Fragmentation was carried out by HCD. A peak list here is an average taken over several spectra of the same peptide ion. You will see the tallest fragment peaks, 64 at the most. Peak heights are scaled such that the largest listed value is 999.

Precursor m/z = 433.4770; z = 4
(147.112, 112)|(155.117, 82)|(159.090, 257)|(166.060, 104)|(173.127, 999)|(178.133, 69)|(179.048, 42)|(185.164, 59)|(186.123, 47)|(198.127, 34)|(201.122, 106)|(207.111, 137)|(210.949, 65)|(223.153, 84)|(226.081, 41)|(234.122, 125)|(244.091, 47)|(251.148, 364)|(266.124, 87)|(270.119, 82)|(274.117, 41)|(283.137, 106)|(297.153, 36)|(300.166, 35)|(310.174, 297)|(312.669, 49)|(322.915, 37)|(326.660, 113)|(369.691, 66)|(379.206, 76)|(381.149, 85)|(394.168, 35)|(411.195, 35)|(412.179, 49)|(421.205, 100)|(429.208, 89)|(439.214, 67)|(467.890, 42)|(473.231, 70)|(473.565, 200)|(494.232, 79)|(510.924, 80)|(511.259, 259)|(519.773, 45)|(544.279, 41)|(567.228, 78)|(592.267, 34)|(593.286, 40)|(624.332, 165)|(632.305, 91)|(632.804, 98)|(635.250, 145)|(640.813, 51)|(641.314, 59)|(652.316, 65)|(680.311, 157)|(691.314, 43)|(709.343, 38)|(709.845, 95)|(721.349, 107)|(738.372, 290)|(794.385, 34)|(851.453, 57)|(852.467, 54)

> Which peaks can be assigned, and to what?
147.112 [y1 +K] | 310.174 [y2 +Y] | 439.214 [y3 +E] | 624.332 [y5 +GK] | 312.669 [y5++] | 738.372 [y6 +N] | 369.691 [y6++] | 851.453 [y7 +L] | 640.813 [y10++ +QDW] | 709.343 [y11++ +H] | 473.231 [y11+++] | 510.924 [y12+++ +L] | 201.122 [b2 +TV] | 421.205 [y3-H2O] | 721.349 [y6-NH3] | 632.305 [y10-NH3++] | 173.127 [a2] | 186.123 [int. GK] | 223.153 [int. LH-CO] | 244.091 [int. QD] | 251.148 [int. LH] | 266.124 [int. HQ] | 300.166 [int. WL] | 379.206 [int. LHQ] | 381.149 [int. HQD] | 429.208 [int. NGKE] | 494.232 [int. LHQD] | 567.228 [int. HQDW] | 159.090 [imm(W)] | 632.804 [y10-NH3++ 13C] | 641.314 [y10++ 13C] | 852.467 [y7 13C]

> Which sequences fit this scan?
{"TVLHQDWLNGKEYK": "99%"}

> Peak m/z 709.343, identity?
m/z 709.343, ion y11++, the last 11 residues (HQDWLNGKEYK), charge 2+.

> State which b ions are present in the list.
b2.

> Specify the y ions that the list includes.
y1, y2, y3, y5, y6, y7, y10, y11 and y12.